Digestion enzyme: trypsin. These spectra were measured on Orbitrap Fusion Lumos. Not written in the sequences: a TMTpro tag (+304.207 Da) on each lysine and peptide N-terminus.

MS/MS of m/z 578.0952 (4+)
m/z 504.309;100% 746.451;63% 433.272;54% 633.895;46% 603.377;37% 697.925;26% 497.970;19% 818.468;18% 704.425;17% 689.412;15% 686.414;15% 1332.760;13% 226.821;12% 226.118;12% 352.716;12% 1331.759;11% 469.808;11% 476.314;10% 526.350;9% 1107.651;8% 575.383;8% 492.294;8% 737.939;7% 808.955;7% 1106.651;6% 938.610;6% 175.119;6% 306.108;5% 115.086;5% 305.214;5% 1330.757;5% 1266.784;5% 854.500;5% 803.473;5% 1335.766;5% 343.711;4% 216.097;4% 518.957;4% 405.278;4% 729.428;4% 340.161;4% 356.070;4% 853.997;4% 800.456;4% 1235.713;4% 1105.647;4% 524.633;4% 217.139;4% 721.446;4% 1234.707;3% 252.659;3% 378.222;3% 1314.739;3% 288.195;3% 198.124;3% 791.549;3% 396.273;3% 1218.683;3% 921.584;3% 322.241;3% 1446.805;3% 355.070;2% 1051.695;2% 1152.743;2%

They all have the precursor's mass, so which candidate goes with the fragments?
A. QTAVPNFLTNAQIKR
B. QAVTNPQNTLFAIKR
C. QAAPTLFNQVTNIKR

B.

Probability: 99%
Fragment matches: 175.119 = y1; 198.124 = internal PQ-CO; 216.097 = internal TN; 226.118 = internal PQ; 305.214 = intact tag; 340.161 = internal NPQ; 396.273 = y4^2+; 405.278 = a1; 433.272 = b1; 469.808 = y5^2+; 476.314 = a2; 497.970 = y10^3+; 504.309 = b2; 526.350 = y6^2+; 575.383 = a3; 603.377 = b3; 633.895 = y8^2+; 686.414 = b4-H2O; 689.412 = y9-NH3^2+; 697.925 = y9^2+; 704.425 = b4; 737.939 = y10-NH3^2+; 746.451 = y10^2+; 800.456 = b5-H2O; 803.473 = y11^2+; 818.468 = b5; 853.997 = y12^2+; 854.500 = y12^2+ M+1; 921.584 = y5-NH3; 938.610 = y5; 1051.695 = y6; 1152.743 = y7; 1266.784 = y8